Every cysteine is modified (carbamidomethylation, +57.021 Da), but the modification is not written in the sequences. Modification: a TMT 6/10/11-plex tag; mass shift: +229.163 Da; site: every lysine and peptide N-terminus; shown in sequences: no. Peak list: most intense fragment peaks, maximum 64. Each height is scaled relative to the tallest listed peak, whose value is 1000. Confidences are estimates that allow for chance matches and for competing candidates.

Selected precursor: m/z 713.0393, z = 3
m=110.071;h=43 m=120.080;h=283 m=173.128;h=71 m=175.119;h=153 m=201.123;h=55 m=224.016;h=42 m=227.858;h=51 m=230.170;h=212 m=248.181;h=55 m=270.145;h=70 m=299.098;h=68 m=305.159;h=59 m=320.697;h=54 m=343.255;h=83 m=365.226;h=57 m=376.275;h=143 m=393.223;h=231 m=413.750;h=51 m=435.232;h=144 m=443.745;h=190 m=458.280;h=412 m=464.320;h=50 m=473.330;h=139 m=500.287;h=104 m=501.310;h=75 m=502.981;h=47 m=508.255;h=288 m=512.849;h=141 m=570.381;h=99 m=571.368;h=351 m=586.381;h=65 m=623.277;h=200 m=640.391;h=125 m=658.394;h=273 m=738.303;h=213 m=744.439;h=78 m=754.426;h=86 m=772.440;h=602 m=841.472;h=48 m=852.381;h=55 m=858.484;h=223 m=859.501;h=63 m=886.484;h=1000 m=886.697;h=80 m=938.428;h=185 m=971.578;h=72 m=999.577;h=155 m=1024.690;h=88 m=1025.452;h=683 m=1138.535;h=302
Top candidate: IDLSNNLISSIDN(deam)DAFR, 99%
Modifications: deamidation on N13
Molecular formula: C89[13C]4H150N23[15N]O33
Mass error: +2.8 ppm
Explained intensity: 74%
Bonds covered: 14 of 16
From protein: Opticin (OPTC, Q9UBM4)
Residues: 182-198
Order not shown by the fragments: S10-I11, A15-F16
Peak assignments:
m=110.071;h=43(none) m=120.080;h=283(immonium F) m=173.128;h=71(int(LS-CO)) m=175.119;h=153(y1) m=201.123;h=55(int(LS)) m=224.016;h=42(none) m=227.858;h=51(none) m=230.170;h=212(cleaved tag) m=248.181;h=55(none) m=270.145;h=70(none) m=299.098;h=68(none) m=305.159;h=59(y2-NH3) m=320.697;h=54(none) m=343.255;h=83(b1) m=365.226;h=57(none) m=376.275;h=143(none) m=393.223;h=231(y3) m=413.750;h=51(none) m=435.232;h=144(none) m=443.745;h=190(none) m=458.280;h=412(b2) m=464.320;h=50(none) m=473.330;h=139(none) m=500.287;h=104(none) m=501.310;h=75(none) m=502.981;h=47(none) m=508.255;h=288(y4) m=512.849;h=141(none) m=570.381;h=99(none) m=571.368;h=351(b3) m=586.381;h=65(none) m=623.277;h=200(y5) m=640.391;h=125(b4-H2O) m=658.394;h=273(b4) m=738.303;h=213(y6) m=744.439;h=78(none) m=754.426;h=86(b5-H2O) m=772.440;h=602(b5) m=841.472;h=48(none) m=852.381;h=55(none) m=858.484;h=223(a6) m=859.501;h=63(none) m=886.484;h=1000(b6) m=886.697;h=80(none) m=938.428;h=185(y8) m=971.578;h=72(none) m=999.577;h=155(b7) m=1024.690;h=88(none) m=1025.452;h=683(y9) m=1138.535;h=302(y10)

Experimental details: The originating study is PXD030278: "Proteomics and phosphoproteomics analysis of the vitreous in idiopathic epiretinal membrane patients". The sample was prepared from Homo sapiens. Recorded for this sample: material: vitreous humor. Enzyme used for proteolysis: trypsin. For these measurements the instrument was Orbitrap Exploris 480 and fragmentation was done by HCD.